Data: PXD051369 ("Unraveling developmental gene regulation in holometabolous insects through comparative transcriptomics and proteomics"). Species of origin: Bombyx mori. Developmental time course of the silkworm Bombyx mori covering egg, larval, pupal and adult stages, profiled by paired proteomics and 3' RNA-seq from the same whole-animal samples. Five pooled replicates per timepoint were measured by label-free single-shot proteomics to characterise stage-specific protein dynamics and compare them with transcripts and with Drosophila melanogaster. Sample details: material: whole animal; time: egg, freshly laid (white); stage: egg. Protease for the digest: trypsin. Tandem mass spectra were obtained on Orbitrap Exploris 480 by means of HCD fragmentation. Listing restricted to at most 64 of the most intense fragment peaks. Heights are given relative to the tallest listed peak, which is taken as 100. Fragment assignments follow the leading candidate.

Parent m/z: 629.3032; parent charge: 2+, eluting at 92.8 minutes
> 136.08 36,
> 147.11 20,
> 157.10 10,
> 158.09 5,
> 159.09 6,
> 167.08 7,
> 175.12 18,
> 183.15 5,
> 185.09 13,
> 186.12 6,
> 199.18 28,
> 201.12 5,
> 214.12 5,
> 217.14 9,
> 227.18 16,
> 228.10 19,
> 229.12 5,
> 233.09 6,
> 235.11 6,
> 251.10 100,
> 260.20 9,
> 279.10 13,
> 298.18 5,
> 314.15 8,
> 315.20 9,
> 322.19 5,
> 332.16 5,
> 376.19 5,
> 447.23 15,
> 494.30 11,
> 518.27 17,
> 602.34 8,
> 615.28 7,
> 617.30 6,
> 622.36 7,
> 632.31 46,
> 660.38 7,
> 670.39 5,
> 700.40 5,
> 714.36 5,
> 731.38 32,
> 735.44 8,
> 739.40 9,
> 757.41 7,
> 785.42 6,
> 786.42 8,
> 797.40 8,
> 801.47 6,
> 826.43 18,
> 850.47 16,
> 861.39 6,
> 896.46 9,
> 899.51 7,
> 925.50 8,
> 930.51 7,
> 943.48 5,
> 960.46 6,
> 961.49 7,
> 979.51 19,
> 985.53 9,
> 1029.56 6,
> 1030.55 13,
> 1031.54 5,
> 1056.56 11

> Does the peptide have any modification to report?
No.

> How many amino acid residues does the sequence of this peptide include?
10 residues.

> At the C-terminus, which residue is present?
The residue is lysine (K).

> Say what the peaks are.
y1	147.11
y2	260.20
y4	494.30
y5	622.36
y6	735.44
y7	850.47
y8	979.51
b2	279.10
y8-H2O	961.49
a2	251.10
immonium Y	136.08

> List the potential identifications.
DYEDLQSFIK [very high]
Likely also present: GDITKLEIDAVVNAANSR, charge 3, m/z 629.33; its peaks: y1 175.12, y3 376.19, y4 447.23, y5 518.27, y6 632.31, y7 731.38, b7 757.41, b9 985.53, b10 1056.56